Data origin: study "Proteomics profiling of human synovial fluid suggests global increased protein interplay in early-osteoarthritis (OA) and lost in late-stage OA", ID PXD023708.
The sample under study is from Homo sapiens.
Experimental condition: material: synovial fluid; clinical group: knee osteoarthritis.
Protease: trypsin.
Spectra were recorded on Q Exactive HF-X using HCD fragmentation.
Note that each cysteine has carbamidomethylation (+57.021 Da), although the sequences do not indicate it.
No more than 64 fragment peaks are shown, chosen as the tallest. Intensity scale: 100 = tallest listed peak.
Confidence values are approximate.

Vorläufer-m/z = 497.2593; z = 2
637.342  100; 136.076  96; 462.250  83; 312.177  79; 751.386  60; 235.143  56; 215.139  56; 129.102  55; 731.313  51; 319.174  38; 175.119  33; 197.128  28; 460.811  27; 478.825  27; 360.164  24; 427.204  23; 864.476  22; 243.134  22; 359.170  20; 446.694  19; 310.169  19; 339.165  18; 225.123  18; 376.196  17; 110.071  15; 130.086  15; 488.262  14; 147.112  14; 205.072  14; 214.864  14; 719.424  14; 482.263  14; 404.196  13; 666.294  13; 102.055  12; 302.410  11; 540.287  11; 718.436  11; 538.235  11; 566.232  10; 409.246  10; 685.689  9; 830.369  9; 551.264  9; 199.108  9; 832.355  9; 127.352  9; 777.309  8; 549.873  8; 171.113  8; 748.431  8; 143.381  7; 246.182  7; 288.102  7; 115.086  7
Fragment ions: y1 at 175.119 | y2 at 312.177 | y3 at 427.204 | y4 at 540.287 | y5 at 637.342 | y5++ at 319.174 | y6 at 751.386 | y6++ at 376.196 | y7 at 864.476 | b2 at 243.134 | y5-H2O++ at 310.169 | b2-H2O at 225.123 | b3-H2O at 339.165 | a1 at 102.055 | a2 at 215.139 | prec-H2O++ at 488.262 | immonium H at 110.071
Leading candidate: ELNPLDHR (0.99)
Chemical formula: C42H68N14O14; Calculated monoisotopic mass: 992.5039 Da; Explained intensity: 42%; Cleavages seen: 7 of 7; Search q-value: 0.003; Observed mass: 992.504 Da; Cleavage: one end was not made by the enzyme; Order not fixed by the main ion series: none